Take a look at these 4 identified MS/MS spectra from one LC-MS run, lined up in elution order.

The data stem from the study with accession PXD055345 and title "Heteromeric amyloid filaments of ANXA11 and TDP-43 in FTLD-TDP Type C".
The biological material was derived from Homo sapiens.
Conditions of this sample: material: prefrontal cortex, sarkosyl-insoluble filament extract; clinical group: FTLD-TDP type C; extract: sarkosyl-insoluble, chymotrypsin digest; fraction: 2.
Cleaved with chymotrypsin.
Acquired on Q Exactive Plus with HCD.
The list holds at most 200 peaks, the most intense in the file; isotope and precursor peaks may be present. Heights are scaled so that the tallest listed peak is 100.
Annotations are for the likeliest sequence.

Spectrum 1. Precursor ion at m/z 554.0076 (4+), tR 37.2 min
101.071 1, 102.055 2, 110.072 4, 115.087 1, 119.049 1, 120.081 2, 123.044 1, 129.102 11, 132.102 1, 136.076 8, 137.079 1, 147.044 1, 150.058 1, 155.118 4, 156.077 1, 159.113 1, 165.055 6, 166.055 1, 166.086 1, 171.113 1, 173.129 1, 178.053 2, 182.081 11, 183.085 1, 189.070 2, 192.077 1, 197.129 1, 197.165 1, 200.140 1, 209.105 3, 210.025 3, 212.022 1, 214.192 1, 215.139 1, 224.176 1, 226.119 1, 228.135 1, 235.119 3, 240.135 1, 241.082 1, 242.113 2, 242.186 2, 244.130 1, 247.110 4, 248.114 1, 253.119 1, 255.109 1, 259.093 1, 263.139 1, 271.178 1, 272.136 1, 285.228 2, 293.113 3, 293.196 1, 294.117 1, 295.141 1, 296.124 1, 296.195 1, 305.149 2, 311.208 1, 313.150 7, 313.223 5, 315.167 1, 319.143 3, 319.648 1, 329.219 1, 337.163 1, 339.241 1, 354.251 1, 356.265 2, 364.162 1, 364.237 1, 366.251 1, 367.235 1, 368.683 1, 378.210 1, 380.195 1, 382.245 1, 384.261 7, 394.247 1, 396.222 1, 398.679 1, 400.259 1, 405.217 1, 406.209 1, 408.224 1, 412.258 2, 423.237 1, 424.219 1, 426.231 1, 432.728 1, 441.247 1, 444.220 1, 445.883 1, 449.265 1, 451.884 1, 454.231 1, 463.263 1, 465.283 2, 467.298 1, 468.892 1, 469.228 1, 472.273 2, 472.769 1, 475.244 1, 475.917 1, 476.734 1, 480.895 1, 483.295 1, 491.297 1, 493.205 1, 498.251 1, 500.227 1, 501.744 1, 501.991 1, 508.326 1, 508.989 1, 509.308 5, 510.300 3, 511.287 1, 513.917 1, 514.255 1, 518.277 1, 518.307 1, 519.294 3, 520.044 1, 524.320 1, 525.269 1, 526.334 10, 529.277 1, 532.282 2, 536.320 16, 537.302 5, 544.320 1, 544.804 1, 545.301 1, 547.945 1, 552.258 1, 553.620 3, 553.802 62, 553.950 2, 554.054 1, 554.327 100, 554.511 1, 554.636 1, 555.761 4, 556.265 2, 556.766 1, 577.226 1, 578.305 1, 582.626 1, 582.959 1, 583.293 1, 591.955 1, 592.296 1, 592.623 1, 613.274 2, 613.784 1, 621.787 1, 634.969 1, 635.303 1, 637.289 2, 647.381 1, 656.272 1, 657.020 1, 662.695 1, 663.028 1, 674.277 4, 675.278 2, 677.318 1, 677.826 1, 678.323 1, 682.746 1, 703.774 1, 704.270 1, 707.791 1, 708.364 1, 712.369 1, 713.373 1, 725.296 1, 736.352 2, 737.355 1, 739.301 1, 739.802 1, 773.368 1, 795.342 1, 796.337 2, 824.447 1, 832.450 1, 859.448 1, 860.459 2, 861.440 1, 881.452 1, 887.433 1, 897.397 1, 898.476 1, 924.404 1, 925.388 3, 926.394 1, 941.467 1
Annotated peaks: 182.081 (y_1 +Y), 577.226 (y_4 +HEE), 674.277 (y_5 +P), 552.258 (y_9++), 272.136 (b_2 +DR), 500.227 (b_4 +PM), 637.289 (b_5 +H), 319.143 (b_5++), 736.352 (b_6 +V), 368.683 (b_6++), 432.728 (b_7++ +K), 498.251 (b_8++ +M), 555.761 (b_9++ +D), 613.274 (b_10++ +D), 677.318 (b_11++ +K), 451.884 (b_11+++), 480.895 (b_12+++ +S), 513.917 (b_13+++ +V), 887.433 (b_15++ +PH), 591.955 (b_15+++), 634.969 (b_16+++ +E), 293.113 (y_2-H2O), 656.272 (y_5-H2O), 255.109 (b_2-NH3), 424.219 (b_7-NH3++), 708.364 (a_6), 364.162 (int. PHE), 493.205 (int. PHEE), 102.055 (immonium E), 110.072 (immonium H), 136.076 (immonium Y), 137.079 (immonium Y M+1), 183.085 (y_1 M+1), 294.117 (y_2-H2O M+1), 319.648 (b_5++ M+1), 514.255 (b_13+++ M+1), 556.265 (b_9++ M+1), 556.766 (b_9++ M+2), 635.303 (b_16+++ M+1), 675.278 (y_5 M+1), 737.355 (b_6 M+1)
Match: DRPMHVKMDDKSVPHEEY, secure
Elemental formula: C94H145N27O31S2; Matched intensity: 16%; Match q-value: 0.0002; Order not fixed by the main ion series: D1-R2, P3-M4

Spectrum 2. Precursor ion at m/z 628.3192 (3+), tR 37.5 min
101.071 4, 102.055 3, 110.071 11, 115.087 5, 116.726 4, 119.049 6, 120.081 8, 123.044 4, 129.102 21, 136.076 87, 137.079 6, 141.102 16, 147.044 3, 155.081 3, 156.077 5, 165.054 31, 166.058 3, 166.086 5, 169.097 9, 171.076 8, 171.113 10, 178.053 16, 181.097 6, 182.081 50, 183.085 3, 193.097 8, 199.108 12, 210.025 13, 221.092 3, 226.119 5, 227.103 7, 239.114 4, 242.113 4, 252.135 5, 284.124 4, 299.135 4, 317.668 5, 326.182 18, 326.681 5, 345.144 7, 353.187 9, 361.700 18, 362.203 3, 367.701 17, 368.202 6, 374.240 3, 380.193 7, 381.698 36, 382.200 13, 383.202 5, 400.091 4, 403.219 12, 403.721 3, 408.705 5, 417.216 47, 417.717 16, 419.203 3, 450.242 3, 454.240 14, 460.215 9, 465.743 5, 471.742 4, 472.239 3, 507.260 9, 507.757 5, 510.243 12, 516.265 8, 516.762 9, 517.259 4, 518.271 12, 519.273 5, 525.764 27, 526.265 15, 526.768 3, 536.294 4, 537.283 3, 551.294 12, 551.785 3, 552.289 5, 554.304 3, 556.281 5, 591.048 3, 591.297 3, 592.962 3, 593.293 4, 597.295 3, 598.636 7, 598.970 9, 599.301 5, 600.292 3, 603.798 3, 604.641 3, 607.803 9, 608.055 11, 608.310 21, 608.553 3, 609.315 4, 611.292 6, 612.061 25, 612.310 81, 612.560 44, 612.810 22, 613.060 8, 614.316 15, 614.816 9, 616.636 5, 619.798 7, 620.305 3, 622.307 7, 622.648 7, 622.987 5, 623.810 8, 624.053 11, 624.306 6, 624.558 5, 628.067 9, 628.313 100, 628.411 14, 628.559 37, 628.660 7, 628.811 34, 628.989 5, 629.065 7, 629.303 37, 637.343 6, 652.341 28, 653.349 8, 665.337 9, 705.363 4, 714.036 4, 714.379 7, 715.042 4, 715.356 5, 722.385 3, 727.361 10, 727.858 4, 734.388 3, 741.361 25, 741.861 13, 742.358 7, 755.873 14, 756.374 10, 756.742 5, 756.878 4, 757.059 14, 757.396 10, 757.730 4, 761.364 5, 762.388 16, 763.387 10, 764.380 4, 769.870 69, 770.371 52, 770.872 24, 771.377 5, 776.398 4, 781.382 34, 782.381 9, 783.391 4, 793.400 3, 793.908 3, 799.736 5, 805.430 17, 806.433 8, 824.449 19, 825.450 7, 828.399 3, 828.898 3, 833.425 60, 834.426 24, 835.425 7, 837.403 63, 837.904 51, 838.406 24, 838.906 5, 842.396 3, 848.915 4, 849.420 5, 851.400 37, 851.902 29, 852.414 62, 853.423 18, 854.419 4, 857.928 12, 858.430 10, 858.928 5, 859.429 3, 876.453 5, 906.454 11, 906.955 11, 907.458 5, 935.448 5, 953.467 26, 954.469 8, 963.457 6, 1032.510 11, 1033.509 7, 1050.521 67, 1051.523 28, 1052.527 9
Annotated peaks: 166.086 (y_1 +F), 450.242 (y_3 +RQ), 652.341 (y_5 +TT), 781.382 (y_6 +E), 852.414 (y_7 +A), 953.467 (y_8 +T), 1050.521 (y_9 +P), 525.764 (y_9++), 715.356 (y_13++), 793.400 (y_14++ +R), 857.928 (y_15++ +E), 906.454 (y_16++ +P), 604.641 (y_16+++), 169.097 (b_2 +AP), 454.240 (b_4 +ER), 551.294 (b_5 +P), 608.310 (b_6 +G), 705.363 (b_7 +P), 353.187 (b_7++), 833.425 (b_8 +Q), 417.216 (b_8++), 465.743 (b_9++ +P), 516.265 (b_10++ +T), 551.785 (b_11++ +A), 317.668 (y_5-H2O++), 1032.510 (y_9-H2O), 516.762 (y_9-H2O++), 848.915 (y_15-H2O++), 849.420 (y_15-NH3++), 408.705 (b_8-NH3++), 507.260 (b_10-H2O++), 141.102 (a_2), 805.430 (a_8), 628.313 (precursor+++), 252.135 (int. PGP), 380.193 (int. PGPQ), 383.202 (int. PER), 101.071 (immonium Q), 102.055 (immonium E), 120.081 (immonium F), 417.717 (b_8++ M+1), 507.757 (b_10-H2O++ M+1), 517.259 (y_9-H2O++ M+1), 526.265 (y_9++ M+1), 526.768 (y_9++ M+2), 609.315 (b_6 M+1), 653.349 (y_5 M+1), 782.381 (y_6 M+1), 783.391 (y_6 M+2), 793.908 (y_14++ M+1), 806.433 (a_8 M+1), 834.426 (b_8 M+1), 835.425 (b_8 M+2), 853.423 (y_7 M+1), 854.419 (y_7 M+2), 858.430 (y_15++ M+1), 858.928 (y_15++ M+2), 859.429 (y_15++ M+3), 906.955 (y_16++ M+1), 907.458 (y_16++ M+2), 954.469 (y_8 M+1), 1033.509 (y_9-H2O M+1), 1051.523 (y_9 M+1), 1052.527 (y_9 M+2)
Match: APERPGPQPTAETTRQF, secure
Elemental formula: C81H127N25O27; Matched intensity: 35%; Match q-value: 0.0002; Order not fixed by the main ion series: R15-Q16

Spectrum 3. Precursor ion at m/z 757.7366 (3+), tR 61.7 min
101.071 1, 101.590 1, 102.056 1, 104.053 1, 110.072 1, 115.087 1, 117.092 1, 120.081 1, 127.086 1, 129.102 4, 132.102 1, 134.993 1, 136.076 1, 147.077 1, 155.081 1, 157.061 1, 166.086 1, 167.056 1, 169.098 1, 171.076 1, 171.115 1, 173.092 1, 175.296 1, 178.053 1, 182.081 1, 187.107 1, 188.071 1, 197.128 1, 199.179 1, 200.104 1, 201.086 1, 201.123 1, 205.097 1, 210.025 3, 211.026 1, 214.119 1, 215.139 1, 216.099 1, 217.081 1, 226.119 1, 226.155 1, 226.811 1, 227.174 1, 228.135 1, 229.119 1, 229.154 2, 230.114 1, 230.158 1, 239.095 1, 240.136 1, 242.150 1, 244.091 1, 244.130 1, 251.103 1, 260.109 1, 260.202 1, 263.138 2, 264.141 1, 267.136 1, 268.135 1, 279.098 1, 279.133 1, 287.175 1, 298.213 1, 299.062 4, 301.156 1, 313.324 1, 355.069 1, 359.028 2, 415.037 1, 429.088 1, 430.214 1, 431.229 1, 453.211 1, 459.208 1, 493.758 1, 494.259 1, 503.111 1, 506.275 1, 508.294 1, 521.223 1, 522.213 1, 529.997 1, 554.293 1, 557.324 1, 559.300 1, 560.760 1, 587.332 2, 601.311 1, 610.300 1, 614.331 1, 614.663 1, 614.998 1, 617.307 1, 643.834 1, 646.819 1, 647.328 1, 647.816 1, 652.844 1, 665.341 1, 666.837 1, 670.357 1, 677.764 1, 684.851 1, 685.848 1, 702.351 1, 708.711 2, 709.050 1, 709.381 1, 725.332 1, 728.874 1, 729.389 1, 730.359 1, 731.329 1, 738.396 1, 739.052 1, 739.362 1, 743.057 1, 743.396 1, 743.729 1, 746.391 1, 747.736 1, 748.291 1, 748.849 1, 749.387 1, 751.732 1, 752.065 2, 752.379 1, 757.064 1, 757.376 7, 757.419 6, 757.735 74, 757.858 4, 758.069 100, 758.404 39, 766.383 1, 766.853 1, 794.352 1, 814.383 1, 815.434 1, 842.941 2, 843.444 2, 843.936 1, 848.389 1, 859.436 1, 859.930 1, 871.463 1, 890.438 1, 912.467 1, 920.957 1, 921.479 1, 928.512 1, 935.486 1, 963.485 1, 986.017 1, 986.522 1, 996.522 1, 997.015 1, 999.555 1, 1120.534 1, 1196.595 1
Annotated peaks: 166.086 (y_1 +F), 263.138 (y_2 +P), 431.229 (y_4 +PA), 587.332 (y_5 +R), 702.351 (y_6 +D), 815.434 (y_7 +I), 928.512 (y_8 +L), 999.555 (y_9 +A), 871.463 (y_16++), 935.486 (y_17++ +Q), 986.017 (y_18++ +T), 301.156 (b_3 +SGR), 601.311 (b_6 +TQA), 493.758 (b_9++ +QTR), 728.874 (b_14++), 842.941 (b_16++ +ID), 912.467 (b_17-NH3++), 996.522 (b_19-NH3++), 751.732 (precursor-H2O+++), 752.065 (precursor-NH3+++), 757.735 (precursor+++), 230.114 (int. ASA), 298.213 (int. ALI), 101.071 (immonium Q), 120.081 (immonium F), 264.141 (y_2 M+1), 494.259 (b_9++ M+1), 758.069 (precursor+++ M+1), 758.404 (precursor+++ M+2), 843.444 (b_16++ M+1), 986.522 (y_18++ M+1), 997.015 (b_19-NH3++ M+1)
Match: SGRTQAQTRQASALIDRPAPF, secure
Elemental formula: C96H159N33O31; Matched intensity: 72%; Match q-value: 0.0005; Order not fixed by the main ion series: S1-R3, Q7-R9, Q10-S12, P18-A19

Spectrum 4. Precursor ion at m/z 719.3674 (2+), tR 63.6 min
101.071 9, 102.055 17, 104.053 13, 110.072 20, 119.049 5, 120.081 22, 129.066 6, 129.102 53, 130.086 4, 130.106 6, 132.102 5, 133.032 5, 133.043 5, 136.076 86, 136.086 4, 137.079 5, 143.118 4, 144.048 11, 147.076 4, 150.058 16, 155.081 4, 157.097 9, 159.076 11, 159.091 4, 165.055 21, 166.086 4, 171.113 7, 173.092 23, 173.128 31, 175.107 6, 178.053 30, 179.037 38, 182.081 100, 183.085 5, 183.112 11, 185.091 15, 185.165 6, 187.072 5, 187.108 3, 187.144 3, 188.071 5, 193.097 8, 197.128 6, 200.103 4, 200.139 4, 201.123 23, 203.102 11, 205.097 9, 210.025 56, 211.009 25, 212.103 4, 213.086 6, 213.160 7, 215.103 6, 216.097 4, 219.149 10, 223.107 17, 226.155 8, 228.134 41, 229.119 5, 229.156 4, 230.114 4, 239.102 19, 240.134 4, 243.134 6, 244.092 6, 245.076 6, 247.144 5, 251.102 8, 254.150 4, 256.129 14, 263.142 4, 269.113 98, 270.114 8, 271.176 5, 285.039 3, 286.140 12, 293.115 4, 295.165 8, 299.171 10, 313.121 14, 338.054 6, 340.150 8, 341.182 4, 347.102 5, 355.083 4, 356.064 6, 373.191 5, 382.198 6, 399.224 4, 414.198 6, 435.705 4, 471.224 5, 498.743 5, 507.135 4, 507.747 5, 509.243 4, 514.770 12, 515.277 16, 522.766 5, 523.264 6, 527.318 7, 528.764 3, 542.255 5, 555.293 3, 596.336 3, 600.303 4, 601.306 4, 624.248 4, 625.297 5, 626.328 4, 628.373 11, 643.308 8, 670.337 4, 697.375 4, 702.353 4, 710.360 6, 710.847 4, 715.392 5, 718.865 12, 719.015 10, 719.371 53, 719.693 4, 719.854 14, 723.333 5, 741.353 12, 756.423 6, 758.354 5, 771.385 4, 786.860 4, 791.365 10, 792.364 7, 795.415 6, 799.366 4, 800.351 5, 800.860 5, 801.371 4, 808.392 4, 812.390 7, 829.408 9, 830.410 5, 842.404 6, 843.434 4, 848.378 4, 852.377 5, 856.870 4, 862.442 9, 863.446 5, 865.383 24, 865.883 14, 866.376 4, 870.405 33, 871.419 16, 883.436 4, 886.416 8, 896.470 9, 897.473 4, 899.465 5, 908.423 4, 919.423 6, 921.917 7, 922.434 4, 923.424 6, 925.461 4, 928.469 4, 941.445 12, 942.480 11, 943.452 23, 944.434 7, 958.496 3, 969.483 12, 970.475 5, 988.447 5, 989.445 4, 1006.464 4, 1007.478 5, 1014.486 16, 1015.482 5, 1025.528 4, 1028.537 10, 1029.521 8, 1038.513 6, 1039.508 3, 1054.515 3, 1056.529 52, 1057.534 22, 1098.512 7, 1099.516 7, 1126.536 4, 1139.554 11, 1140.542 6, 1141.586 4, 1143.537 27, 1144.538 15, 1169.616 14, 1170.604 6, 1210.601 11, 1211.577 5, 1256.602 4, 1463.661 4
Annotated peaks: 182.081 (y_1 +Y), 269.113 (y_2 +S), 382.198 (y_3 +I), 795.415 (y_7), 896.470 (y_8 +T), 1139.554 (y_10 +DQ), 1210.601 (y_11 +A), 129.066 (b_2 +AG), 228.134 (b_3 +V), 299.171 (b_4 +A), 414.198 (b_5 +D), 542.255 (b_6 +Q), 643.308 (b_7 +T), 886.416 (b_9 +KD), 943.452 (b_10 +G), 1056.529 (b_11 +L), 528.764 (b_11++), 1169.616 (b_12 +I), 251.102 (y_2-H2O), 625.297 (b_7-H2O), 1038.513 (b_11-H2O), 101.071 (a_2), 200.139 (a_3), 271.176 (a_4), 1028.537 (a_11), 710.360 (precursor-H2O++), 710.847 (precursor-NH3++), 286.140 (int. VAD), 399.224 (int. DGLI), 136.076 (immonium Y), 137.079 (immonium Y M+1), 183.085 (y_1 M+1), 270.114 (y_2 M+1), 897.473 (y_8 M+1), 1039.508 (b_11-H2O M+1), 1057.534 (b_11 M+1)
Match: AGVADQTKDGLISY, secure
Elemental formula: C62H100N16O23; Matched intensity: 30%; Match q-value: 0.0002; Order not fixed by the main ion series: A1-G2, K8-D9